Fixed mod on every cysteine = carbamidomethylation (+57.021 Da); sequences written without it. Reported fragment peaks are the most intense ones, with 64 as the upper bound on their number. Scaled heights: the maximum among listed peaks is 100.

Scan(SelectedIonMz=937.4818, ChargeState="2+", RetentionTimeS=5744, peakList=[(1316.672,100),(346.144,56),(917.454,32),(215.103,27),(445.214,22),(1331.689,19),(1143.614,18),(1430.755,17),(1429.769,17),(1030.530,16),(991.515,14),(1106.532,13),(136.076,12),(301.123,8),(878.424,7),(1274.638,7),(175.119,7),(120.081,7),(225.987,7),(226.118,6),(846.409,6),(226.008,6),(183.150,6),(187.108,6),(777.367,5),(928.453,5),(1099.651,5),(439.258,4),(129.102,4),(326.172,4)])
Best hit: DVMVLPLDLTSGEESLR
Chance of being right: 99%
Chemical formula: C80H136N20O29S
Precursor mass error: -0.7 ppm
Share of listed intensity explained: 61%
Residues the ladder does not order: D1-V2, P6-L7, S11-L16
Peak annotations: y1+ at 175.119; a2+ at 187.108; b2+ at 215.103; int. PLD at 326.172; b3+ at 346.144; int. LPLD at 439.258; b4+ at 445.214; y7+ at 777.367; y8+ at 878.424; y9+ at 991.515; y10+ at 1106.532; y12+ at 1316.672; y13+ at 1429.769

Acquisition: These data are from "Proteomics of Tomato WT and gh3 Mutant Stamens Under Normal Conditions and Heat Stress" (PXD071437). The analysed material came from Solanum lycopersicum. Proteolysis was carried out with trypsin. Instrument: Q Exactive.